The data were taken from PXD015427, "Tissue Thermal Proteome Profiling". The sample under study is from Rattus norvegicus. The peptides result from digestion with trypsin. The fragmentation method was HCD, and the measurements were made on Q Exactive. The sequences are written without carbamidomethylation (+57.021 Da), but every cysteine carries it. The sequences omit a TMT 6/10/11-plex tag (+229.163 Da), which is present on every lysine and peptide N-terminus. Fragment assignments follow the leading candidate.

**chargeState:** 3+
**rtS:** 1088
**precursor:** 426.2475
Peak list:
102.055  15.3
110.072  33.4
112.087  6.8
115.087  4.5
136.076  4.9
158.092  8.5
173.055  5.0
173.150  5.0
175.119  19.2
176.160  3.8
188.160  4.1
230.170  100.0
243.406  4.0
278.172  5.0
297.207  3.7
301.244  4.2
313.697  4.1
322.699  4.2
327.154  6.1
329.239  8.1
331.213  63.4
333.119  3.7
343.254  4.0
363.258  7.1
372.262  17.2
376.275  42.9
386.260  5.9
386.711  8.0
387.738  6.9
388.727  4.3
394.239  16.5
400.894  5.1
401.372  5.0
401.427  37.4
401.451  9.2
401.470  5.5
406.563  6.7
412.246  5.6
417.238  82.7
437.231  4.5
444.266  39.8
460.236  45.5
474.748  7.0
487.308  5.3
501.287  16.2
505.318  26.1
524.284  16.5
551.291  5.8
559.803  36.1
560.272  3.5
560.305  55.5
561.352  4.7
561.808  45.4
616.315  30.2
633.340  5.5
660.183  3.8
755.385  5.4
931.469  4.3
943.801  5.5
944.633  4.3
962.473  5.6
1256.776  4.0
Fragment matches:
| m/z | ion |
|---|---|
| 376.275 | y1 |
| 505.318 | y2 |
| 331.213 | y3 2+ |
| 388.727 | y4 2+ |
| 417.238 | y5 2+ |
| 474.748 | y6 2+ |
| 329.239 | b1 |
| 444.266 | b2 |
| 501.287 | b3 |
| 616.315 | b4 |
| 386.711 | b5 2+ |
| 487.308 | y2-H2O |
| 322.699 | y3-NH3 2+ |
| 931.469 | y6-NH3 |
| 755.385 | b5-NH3 |
| 301.244 | a1 |
| 102.055 | Imm-E |
| 112.087 | Imm-R-NH3 |
| 230.170 | whole tag |
Proposed sequence: VDGDREK
Estimated confidence: very strong
Mods: only the fixed ones; Formula: C48[13C]8H95N13[15N]2O18; Theoretical neutral mass: 1275.7189 Da; Protein's organism: Rattus norvegicus